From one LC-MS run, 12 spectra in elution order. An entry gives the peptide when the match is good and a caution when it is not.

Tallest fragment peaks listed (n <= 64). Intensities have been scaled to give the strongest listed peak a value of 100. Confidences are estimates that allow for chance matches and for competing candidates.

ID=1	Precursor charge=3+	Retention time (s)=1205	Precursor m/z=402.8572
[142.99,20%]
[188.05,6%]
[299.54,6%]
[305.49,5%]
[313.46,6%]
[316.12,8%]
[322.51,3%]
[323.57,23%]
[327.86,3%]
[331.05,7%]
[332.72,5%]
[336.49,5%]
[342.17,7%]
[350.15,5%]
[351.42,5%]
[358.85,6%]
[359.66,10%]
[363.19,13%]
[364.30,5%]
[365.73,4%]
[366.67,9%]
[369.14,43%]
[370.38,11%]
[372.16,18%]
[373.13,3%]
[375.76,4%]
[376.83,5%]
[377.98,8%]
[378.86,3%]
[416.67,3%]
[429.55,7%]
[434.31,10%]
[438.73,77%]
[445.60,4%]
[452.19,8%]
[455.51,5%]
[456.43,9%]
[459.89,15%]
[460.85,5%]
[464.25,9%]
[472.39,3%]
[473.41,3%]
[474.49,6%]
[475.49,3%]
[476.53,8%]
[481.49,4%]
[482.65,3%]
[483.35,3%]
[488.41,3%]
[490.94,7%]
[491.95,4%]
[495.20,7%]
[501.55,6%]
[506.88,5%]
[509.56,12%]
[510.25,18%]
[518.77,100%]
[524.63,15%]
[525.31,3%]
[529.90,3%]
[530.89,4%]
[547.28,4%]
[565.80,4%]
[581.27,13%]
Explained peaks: 452.19 y(4); 581.27 y(5) +E; 359.66 y(6)^2+ +H; 438.73 y(8)^2+ +TG; 518.77 y(9)^2+ +C[Carbamidomethyl]; 331.05 b(2) +[Carbamidomethyl]-LC[Carbamidomethyl]; 459.89 b(7)^2+; 369.14 b(6)-H2O^2+; 142.99 a(1)
Leading candidate: [Carbamidomethyl]-LC[Carbamidomethyl]TGHEYAAK (highly likely, 85%); alternatively something else (less likely, 15%)
Order not shown by the fragments: T3-G4, A8-K10

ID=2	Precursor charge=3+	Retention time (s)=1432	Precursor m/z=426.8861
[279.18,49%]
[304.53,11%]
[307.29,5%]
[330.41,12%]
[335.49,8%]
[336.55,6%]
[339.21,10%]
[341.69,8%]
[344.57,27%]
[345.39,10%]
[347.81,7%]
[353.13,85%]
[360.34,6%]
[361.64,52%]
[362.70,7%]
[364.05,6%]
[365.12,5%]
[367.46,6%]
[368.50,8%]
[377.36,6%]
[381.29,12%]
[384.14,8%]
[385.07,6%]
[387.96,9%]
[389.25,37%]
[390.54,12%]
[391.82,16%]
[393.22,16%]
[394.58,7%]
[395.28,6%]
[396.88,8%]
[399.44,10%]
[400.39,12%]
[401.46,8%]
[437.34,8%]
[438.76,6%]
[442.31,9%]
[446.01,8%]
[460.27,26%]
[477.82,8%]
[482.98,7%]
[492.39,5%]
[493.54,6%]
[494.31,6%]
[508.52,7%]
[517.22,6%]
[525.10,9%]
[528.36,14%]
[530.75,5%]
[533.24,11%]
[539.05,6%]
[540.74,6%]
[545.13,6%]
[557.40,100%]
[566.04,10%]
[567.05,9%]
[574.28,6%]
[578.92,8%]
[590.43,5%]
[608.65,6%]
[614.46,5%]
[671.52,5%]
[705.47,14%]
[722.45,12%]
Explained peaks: 389.25 y(3) +LEK; 460.27 y(4) +A; 557.40 y(5) +P; 279.18 y(5)^2+; 671.52 y(6) +N; 393.22 y(7)^2+ +N; 304.53 b(5)^2+; 722.45 b(6) +N; 361.64 b(6)^2+; 446.01 b(8)^2+ +PA; 442.31 y(4)-H2O
Leading candidate: GH[Carbamidomethyl]LENNPALEK (about even, 45%); alternatively [Carbamidomethyl]-GHLENNPALEK (less likely, 20%); alternatively something else (less likely, 35%)
Positional isomers that this scan does not fully resolve.

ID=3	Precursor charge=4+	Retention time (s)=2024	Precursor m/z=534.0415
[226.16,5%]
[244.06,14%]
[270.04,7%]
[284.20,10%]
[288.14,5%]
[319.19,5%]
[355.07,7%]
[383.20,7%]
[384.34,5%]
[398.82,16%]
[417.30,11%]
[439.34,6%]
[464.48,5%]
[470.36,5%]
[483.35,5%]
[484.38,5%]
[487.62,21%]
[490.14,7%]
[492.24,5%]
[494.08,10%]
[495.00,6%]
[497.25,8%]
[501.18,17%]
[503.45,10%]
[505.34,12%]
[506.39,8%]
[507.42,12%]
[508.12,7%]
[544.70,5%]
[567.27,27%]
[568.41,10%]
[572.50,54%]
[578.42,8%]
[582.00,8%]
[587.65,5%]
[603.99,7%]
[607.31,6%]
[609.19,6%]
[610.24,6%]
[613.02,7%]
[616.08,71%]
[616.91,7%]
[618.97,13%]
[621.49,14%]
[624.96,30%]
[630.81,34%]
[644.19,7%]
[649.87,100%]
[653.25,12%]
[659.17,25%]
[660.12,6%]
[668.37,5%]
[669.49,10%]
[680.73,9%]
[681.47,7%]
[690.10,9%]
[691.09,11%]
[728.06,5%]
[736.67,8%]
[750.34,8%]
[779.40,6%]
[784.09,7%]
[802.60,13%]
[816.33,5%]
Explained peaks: 244.06 y(2) +PK; 470.36 y(4) +PE; 567.27 y(5) +P; 284.20 y(5)^2+; 398.82 y(7)^2+ +TK; 417.30 y(11)^3+; 690.10 y(12)^2+ +E; 802.60 y(14)^2+ +PK; 578.42 y(15)^3+ +E; 616.08 y(16)^3+ +I; 649.87 y(17)^3+ +T; 288.14 b(3) +[Formyl]-SAT; 492.24 b(9)^2+; 669.49 b(12)^2+ +KPE; 784.09 b(14)^2+ +TK; 630.81 b(17)^3+ +PPE; 383.20 b(4)-H2O; 568.41 y(5) isotope
Leading candidate: [Formyl]-SATIEPKEVKPETKPPEPK (about even, 55%); alternatively S[Formyl]ATIEPKEVKPETKPPEPK (less likely, 20%); alternatively SAT[Formyl]IEPKEVKPETKPPEPK (less likely, 15%)
Positional isomers that this scan does not fully resolve.

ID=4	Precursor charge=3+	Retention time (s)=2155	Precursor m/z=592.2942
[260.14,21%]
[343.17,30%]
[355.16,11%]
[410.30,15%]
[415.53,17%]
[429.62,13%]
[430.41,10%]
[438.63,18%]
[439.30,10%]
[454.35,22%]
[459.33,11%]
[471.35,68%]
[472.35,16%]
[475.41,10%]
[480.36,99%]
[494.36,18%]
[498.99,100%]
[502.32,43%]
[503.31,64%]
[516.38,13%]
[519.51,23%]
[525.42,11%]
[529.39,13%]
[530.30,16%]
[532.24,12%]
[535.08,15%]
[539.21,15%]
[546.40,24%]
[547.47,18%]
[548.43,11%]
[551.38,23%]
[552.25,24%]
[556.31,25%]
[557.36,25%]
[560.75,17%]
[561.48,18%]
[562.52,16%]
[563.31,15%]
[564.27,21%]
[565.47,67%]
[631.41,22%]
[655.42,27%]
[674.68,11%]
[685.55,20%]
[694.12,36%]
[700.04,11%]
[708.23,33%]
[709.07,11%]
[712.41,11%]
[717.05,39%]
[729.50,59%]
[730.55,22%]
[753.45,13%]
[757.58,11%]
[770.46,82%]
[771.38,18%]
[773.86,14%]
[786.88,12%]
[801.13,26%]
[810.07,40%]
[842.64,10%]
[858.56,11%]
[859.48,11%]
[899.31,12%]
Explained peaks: 519.51 y(4); 503.31 y(8)^2+; 560.75 y(9)^2+ +D; 717.05 y(12)^2+ +QLA; 810.07 y(14)^2+ +AD; 343.17 b(3) +RAD; 471.35 b(4) +Q; 655.42 b(6) +LA; 770.46 b(7) +D; 564.27 b(10)^2+ +ES[Formyl]L; 631.41 y(5)-NH3; 498.99 b(9)-H2O^2+; 801.13 b(14)^2+ or y(14)-H2O^2+; 472.35 b(4) isotope; 771.38 b(7) isotope
Leading candidate: RADQLADES[Formyl]LESTRR (more likely than not, 70%); alternatively RADQLADESLES[Formyl]TRR (less likely, 10%); alternatively something else (less likely, 20%)
Positional isomers that this scan does not fully resolve.

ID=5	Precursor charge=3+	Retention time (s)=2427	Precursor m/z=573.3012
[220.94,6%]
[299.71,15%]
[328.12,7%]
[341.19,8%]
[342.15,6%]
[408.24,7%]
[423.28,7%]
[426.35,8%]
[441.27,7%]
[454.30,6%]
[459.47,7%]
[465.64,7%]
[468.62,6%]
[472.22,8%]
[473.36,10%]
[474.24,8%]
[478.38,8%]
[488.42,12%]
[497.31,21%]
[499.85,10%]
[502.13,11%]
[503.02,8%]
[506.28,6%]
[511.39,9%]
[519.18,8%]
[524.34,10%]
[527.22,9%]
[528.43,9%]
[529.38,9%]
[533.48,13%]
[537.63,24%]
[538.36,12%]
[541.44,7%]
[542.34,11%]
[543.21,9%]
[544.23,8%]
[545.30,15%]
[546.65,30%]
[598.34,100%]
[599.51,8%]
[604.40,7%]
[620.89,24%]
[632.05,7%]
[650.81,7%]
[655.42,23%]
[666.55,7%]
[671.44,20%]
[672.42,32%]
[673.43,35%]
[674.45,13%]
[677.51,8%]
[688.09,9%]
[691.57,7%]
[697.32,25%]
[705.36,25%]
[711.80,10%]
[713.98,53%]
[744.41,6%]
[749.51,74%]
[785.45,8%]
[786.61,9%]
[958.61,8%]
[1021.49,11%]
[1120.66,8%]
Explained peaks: 598.34 y(5); 299.71 y(5)^2+; 697.32 y(6) +V; 506.28 y(9)^2+ +KSV; 620.89 y(11)^2+ +D[Carbamidomethyl]G; 713.98 y(12)^2+ +W; 749.51 y(13)^2+ +A; 220.94 b(2) +GY; 478.38 b(4) +AW; 1021.49 b(9); 511.39 b(9)^2+; 1120.66 b(10) +V; 673.43 b(12)^2+ +PE; 786.61 b(14)^2+ +KP; 497.31 y(9)-H2O^2+; 599.51 y(5) isotope
Leading candidate: GYAWD[Carbamidomethyl]GKSVVPEKPK (about even, 55%); alternatively GYAWDGK[Carbamidomethyl]SVVPEKPK (less likely, 15%); alternatively something else (less likely, 30%)
Positional isomers that this scan does not fully resolve.

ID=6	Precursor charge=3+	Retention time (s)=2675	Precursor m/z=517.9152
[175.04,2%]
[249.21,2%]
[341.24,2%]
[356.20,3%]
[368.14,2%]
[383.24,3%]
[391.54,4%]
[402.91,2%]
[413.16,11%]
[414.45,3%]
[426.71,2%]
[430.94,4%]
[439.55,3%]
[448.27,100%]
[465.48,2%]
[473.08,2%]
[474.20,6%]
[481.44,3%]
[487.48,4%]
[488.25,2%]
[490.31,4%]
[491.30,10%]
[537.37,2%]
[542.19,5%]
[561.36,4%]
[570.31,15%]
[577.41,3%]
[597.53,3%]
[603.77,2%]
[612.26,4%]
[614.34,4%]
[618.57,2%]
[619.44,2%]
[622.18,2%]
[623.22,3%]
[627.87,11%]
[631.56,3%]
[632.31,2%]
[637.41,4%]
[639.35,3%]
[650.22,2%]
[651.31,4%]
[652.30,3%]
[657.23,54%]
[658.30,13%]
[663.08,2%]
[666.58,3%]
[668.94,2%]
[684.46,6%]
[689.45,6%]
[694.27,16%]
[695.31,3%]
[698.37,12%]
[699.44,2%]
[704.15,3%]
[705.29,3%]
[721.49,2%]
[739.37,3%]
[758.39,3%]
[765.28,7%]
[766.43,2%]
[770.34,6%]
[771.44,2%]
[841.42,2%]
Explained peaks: 175.04 y(1) +R; 491.30 y(3) +C[Carbamidomethyl]R; 448.27 y(7)^2+; 570.31 y(9)^2+ +ED; 627.87 y(10)^2+ +D; 413.16 b(3) +[Formyl]-RLD; 542.19 b(4) +E; 657.23 b(5) +D; 770.34 b(6) +L; 841.42 b(7) +A; 474.20 y(3)-NH3; 694.27 y(5)-NH3; 658.30 b(5) isotope; 695.31 y(5)-NH3 isotope; 771.44 b(6) isotope
Leading candidate: [Formyl]-RLDEDLAGYC[Carbamidomethyl]RR (more likely than not, 80%); alternatively something else (less likely, 20%)

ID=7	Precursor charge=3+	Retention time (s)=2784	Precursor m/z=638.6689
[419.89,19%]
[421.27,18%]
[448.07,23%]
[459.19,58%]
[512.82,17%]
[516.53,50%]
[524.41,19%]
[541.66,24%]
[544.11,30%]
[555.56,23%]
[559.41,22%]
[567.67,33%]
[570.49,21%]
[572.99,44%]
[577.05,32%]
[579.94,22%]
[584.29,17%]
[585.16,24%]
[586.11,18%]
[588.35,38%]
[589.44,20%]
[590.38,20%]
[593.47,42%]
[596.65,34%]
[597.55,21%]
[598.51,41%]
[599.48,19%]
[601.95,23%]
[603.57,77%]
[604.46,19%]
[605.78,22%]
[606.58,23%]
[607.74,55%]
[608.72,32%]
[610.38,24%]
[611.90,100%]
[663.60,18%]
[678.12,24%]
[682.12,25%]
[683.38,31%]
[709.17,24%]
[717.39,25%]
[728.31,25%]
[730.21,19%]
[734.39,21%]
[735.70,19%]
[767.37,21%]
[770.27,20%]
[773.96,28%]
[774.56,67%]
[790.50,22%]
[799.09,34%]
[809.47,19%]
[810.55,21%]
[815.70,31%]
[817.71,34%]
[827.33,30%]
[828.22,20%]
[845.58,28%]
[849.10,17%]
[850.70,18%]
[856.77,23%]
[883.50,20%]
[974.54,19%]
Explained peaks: no assignments
Leading candidate: not identified

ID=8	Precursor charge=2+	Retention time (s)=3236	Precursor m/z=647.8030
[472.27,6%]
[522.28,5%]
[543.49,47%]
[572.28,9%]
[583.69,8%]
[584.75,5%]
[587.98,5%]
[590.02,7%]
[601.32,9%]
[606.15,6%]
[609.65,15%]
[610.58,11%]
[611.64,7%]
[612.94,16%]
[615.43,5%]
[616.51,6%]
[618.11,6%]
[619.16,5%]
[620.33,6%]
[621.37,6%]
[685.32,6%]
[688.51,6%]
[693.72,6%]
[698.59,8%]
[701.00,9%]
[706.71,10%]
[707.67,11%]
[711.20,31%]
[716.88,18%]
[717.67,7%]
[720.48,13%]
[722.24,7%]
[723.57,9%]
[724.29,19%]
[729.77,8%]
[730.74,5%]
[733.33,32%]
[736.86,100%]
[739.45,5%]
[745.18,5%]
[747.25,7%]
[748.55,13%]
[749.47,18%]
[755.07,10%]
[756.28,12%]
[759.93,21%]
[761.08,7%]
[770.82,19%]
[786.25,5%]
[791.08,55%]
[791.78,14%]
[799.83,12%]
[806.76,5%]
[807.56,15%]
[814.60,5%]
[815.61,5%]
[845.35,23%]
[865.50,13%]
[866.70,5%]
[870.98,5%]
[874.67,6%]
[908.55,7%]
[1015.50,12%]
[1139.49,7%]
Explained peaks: 572.28 y(4); 685.32 y(5) +I; 845.35 y(6) +C[Carbamidomethyl]; 1015.50 y(8) +GI; 723.57 b(6)
Leading candidate: [Formyl]-HNGIC[Carbamidomethyl]IYFSR (less likely, 35%); alternatively something else (more likely than not, 65%)

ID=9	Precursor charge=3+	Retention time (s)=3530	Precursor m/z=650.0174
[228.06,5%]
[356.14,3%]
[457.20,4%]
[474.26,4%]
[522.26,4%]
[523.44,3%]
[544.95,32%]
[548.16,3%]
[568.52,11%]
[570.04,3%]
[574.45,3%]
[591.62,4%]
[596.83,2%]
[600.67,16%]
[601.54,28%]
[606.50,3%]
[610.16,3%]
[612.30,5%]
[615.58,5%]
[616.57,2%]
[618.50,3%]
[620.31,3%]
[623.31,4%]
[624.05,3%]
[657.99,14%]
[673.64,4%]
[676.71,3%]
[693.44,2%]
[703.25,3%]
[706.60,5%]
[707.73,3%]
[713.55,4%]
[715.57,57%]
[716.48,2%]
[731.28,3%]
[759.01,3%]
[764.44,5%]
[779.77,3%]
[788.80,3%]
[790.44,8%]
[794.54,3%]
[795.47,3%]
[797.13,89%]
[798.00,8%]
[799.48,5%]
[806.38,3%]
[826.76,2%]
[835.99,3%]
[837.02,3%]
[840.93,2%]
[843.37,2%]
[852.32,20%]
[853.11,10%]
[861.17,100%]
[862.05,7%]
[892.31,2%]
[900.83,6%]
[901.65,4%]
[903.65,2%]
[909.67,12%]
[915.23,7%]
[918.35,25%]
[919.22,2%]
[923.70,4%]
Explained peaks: no assignments
Leading candidate: no reliable match

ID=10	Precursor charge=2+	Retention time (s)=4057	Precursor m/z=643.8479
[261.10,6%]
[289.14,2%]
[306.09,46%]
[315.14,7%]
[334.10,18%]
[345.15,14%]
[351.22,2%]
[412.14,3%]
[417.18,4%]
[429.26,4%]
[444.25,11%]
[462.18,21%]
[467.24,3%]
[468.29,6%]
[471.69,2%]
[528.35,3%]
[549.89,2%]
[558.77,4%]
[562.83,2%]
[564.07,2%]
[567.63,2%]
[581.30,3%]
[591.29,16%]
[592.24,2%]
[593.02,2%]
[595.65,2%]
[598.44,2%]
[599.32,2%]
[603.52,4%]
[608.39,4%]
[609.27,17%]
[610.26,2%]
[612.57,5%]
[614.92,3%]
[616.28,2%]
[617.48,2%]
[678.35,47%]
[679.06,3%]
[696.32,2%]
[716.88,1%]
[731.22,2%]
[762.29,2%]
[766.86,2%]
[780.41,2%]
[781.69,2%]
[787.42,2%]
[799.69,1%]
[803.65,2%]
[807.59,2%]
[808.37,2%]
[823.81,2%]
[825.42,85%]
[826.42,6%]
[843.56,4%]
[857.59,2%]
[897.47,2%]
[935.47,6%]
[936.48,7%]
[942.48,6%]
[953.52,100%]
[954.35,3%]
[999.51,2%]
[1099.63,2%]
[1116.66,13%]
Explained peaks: 345.15 y(3) +GLR; 444.25 y(4) +V; 678.35 y(6) +SF; 825.42 y(7) +F; 953.52 y(8) +Q; 1116.66 y(9) +Y; 558.77 y(9)^2+; 334.10 b(2) +[Carbamidomethyl]-LY; 462.18 b(3) +Q; 609.27 b(4) +F; 696.32 b(5) +S; 942.48 b(7) +FV; 935.47 y(8)-H2O; 936.48 y(8)-NH3; 306.09 a(2); 581.30 a(4); 591.29 y(5) or b(4)-H2O; 610.26 b(4) isotope; 954.35 y(8) isotope
Leading candidate: [Carbamidomethyl]-LYQFSFVGLR (more likely than not, 80%); alternatively something else (less likely, 20%)

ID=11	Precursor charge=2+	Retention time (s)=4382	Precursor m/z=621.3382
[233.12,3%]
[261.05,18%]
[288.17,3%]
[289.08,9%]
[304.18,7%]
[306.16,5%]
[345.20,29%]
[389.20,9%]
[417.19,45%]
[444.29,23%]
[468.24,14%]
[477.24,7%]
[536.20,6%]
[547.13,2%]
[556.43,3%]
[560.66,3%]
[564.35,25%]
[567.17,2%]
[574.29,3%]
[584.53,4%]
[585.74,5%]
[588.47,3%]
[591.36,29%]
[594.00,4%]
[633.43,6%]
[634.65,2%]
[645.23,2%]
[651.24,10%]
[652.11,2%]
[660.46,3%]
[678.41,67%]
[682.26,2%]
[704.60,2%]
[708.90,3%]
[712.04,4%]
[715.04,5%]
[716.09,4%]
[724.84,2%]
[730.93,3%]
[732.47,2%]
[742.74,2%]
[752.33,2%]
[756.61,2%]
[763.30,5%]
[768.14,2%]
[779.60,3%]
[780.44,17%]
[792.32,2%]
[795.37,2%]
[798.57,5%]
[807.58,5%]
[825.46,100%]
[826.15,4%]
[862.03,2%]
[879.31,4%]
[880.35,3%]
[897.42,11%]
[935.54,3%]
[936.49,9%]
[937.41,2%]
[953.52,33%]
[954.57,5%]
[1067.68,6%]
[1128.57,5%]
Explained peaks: no assignments
Leading candidate: none found

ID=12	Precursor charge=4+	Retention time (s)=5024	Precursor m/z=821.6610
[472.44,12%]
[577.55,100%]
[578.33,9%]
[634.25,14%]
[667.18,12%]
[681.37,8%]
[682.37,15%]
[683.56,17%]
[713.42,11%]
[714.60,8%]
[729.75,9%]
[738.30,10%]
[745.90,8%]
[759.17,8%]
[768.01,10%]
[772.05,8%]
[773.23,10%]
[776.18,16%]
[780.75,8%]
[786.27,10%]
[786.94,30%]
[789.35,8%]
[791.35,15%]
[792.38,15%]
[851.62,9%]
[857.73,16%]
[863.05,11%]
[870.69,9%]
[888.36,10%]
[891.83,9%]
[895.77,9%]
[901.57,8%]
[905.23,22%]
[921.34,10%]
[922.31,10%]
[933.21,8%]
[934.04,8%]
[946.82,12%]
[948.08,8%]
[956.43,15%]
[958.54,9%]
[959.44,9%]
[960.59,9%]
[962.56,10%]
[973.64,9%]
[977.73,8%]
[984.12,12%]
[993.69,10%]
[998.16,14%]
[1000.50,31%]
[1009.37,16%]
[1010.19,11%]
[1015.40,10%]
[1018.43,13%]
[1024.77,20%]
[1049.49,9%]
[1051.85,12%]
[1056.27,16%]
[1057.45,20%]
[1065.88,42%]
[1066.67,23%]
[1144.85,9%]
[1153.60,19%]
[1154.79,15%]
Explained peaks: 472.44 y(4); 773.23 y(6) +WD; 959.44 y(8) +GE; 1153.60 y(10) +PP; 577.55 y(10)^2+; 905.23 y(16)^2+; 713.42 b(6); 681.37 b(12)^2+; 1009.37 b(18)^2+; 1065.88 b(19)^2+ +L; 1154.79 y(10) isotope
Leading candidate: DRNDLVSGIDEFLDQVTVLPPGEWDPSIR with an M+1 precursor (about even, 60%); alternatively DRNDLVSGIDEFLDQ[Deamidated]VTVLPPGEWDPSIR (less likely, 15%); alternatively DRN[Deamidated]DLVSGIDEFLDQVTVLPPGEWDPSIR (less likely, 10%); alternatively something else (less likely, 15%)

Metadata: The study covers Mus musculus and Rattus norvegicus. Protein cleavage by trypsin. Fragment m/z values are accurate only to about 0.5.